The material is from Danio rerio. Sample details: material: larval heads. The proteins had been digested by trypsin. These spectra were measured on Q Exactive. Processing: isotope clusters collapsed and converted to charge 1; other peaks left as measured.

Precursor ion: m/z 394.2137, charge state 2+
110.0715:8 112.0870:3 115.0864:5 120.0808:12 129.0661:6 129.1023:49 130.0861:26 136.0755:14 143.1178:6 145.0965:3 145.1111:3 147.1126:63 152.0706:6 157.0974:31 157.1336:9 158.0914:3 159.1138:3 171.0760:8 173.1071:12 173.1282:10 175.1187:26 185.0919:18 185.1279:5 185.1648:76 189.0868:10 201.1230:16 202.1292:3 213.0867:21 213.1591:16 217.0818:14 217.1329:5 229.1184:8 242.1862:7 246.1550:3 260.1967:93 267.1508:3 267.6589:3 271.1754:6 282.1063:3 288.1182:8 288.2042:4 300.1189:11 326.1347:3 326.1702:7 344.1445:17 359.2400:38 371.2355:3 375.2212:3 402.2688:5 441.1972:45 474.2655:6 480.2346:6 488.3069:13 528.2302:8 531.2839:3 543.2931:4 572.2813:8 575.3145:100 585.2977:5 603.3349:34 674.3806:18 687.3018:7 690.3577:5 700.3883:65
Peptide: SPDLDLK (50%); else SPDLDIK (50%)
The I/L forms fit the peaks equally well.
Observed mass: 786.413 Da
Explained peaks (first sequence):
- 129.1023: y1-H2O
- 130.0861: y1-NH3
- 147.1126: y1
- 157.0974: a2
- 185.0919: b2
- 242.1862: y2-H2O
- 260.1967: y2
- 282.1063: b3-H2O
- 300.1189: b3
- 326.1702: internal PDL
- 344.1445: internal DLD
- 375.2212: y3
- 441.1972: internal PDLD
- 488.3069: y4
- 528.2302: b5
- 603.3349: y5
- 700.3883: y6